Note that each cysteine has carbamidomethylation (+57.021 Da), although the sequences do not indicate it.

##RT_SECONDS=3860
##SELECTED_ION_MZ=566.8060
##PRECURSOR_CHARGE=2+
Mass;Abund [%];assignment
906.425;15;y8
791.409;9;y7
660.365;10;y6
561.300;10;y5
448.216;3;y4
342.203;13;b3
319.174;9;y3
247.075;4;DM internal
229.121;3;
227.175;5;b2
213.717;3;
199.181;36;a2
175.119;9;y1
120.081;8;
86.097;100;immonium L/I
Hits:
1. IIDMVLESGR (99%)
Measured neutral mass: 1131.597 Da
Order taken from the database: S8-G9

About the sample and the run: Sample source (organism): Microbacterium sp. LEw-1055. Experimental condition: strain: Viu22. Peptides were generated by digestion with trypsin. MS used: Q Exactive HF.